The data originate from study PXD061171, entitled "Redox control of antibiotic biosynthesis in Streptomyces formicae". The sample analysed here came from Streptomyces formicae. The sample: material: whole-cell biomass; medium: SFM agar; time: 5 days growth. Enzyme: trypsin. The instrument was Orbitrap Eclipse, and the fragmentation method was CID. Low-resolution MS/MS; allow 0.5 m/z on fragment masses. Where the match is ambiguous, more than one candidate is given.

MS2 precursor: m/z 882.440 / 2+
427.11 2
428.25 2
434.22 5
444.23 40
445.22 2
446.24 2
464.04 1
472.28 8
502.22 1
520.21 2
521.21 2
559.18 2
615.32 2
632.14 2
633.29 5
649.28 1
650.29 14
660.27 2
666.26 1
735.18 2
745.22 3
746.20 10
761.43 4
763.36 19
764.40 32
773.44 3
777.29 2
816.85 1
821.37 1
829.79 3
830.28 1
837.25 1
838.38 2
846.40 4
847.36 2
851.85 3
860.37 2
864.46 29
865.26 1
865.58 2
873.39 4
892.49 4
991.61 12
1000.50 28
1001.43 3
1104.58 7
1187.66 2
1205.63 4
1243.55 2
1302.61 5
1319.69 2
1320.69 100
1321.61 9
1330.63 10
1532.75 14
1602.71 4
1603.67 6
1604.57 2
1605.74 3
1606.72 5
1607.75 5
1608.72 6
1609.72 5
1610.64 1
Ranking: {"[TMTpro]-ESGADGAVLTDPDGR": "99%"}
Modified residues: a TMTpro tag on the N-terminus
Formula: C66[13C]7H119N19[15N]2O29
Theoretical neutral mass: 1762.8658 Da
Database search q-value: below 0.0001
Neutral mass: 1762.865 Da
Order not fixed by the main ion series: S2-D5, P12-D13, G14-R15
Ions assigned: 444.23 = y4; 660.27 = y6; 773.44 = y7; 472.28 = y9^2+; 1000.50 = y10; 1330.63 = y14; 434.22 = b1; 764.40 = b5; 821.37 = b6; 892.49 = b7; 991.61 = b8; 1104.58 = b9; 1205.63 = b10; 1320.69 = b11; 1532.75 = b13; 1187.66 = b10-18; 1302.61 = b11-18; 864.46 = a7; 873.39 = precursor-18^2+; 445.22 = y4 M+1; 1001.43 = y10 M+1; 1321.61 = b11 M+1